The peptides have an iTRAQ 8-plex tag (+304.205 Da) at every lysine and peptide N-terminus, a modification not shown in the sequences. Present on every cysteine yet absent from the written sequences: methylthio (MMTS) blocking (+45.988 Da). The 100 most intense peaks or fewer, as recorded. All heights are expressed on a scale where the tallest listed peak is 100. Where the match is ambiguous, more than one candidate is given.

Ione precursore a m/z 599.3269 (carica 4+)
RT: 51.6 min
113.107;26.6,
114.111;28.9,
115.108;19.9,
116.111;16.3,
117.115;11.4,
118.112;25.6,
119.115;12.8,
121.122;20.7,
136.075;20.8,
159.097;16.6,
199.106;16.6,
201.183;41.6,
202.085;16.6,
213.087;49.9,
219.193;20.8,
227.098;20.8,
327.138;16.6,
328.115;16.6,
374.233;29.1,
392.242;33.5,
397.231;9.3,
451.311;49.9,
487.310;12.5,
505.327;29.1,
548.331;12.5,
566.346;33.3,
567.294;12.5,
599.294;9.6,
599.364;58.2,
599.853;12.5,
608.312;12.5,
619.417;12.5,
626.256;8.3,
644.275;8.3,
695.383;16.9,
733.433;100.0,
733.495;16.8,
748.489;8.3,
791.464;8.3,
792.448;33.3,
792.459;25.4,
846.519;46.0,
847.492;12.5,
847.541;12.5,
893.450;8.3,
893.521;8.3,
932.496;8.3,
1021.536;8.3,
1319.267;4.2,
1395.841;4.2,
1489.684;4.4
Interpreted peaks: reporter (113.107); reporter (114.111); reporter (115.108); reporter (116.111); reporter (117.115); reporter (118.112); reporter (119.115); reporter (121.122); internal-TP (199.106); internal-DP (213.087); internal-DPD (328.115); b1 (392.242); y1 (451.311); b2-18 (487.310); b2 (505.327); y2-18 (548.331); y2 (566.346); y9-18^2 (608.312); y3 (695.383); b4 (733.433); y4 (792.448); b5 (846.519); y6-18 (932.496); y7 (1021.536)
Ranking:
1. SLLDIISDPDAGTPEDK | secure, 99%
Precursor error: -0.1 ppm | Share of listed intensity explained: 60% | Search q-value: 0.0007 | Organism: Homo sapiens | Precursor neutral mass: 2393.278 Da

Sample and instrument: The sample material stems from Homo sapiens. Sample conditions: strain: Calu-3; material: cells. enzyme=trypsin. Acquisition was done on TripleTOF 5600.